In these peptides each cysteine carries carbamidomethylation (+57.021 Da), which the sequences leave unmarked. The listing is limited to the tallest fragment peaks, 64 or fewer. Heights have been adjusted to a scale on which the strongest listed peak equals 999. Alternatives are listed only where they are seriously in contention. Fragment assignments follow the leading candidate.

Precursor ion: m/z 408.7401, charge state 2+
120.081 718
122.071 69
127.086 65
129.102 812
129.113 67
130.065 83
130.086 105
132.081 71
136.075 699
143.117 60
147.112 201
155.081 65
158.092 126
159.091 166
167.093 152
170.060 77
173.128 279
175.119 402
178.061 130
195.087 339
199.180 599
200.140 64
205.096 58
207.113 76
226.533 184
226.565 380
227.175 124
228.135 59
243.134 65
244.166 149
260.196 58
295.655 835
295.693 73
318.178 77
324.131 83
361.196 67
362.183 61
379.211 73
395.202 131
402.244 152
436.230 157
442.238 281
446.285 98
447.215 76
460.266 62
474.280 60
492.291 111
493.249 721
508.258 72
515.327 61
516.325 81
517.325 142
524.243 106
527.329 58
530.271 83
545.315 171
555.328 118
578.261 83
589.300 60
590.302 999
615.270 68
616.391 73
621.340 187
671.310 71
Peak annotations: 175.119 y1 +R, 379.211 y3 +FG, 436.230 y4 +G, 493.249 y5 +G, 590.302 y6 +P, 295.655 y6²⁺, 227.175 b2 +II, 158.092 y1-NH3, 361.196 y3-H2O, 362.183 y3-NH3, 199.180 a2, 120.081 F immonium, 129.113 R immonium
Ranking:
#1 IIPGGFGR, 0.98
Molecular formula: C38H61N11O9 | Calculated mass: 815.4654 Da | Bond coverage: 5 of 7 | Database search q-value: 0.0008 | Protein match: CTP synthase (pyrG, H9UB52) | Residues: 339-346 | Species: Fervidobacterium pennivorans | Neutral mass: 815.466 Da

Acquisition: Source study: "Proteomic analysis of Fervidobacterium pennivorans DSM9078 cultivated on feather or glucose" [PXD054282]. Species sampled: Fervidobacterium pennivorans DSM 9078. Sample conditions: strain: DSM 9078; genome: CP003260. Proteolysis was carried out with trypsin. Instrument | Orbitrap Exploris 480.